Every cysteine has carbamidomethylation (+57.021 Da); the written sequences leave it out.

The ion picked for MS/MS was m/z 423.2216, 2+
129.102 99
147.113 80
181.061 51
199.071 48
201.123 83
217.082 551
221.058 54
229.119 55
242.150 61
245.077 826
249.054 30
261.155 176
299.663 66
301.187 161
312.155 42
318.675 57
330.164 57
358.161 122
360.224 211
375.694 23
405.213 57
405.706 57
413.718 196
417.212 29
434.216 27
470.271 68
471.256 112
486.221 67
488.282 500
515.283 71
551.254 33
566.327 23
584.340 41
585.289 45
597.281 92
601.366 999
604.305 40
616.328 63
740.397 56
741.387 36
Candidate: DEIQVNK, near certain
Molecular formula: C35H60N10O14 | Theoretical neutral mass: 844.4290 Da | Precursor error: -0.5 ppm | Explained intensity: 76% | Cleavages seen: 5 of 6 | Measured neutral mass: 844.429 Da | Order not shown by the fragments: D1-E2
Peak assignments:
ion	m/z
y1-H2O	129.102
y1	147.113
a2	217.082
int IQ	242.150
b2	245.077
y2	261.155
y5(2+)	301.187
a3	330.164
b3	358.161
y3	360.224
y4-H2O	470.271
y4-NH3	471.256
b4	486.221
y4	488.282
y5-NH3	584.340
b5	585.289
y5	601.366

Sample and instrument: The peptide ions were fragmented by HCD. Source: synthetic peptides.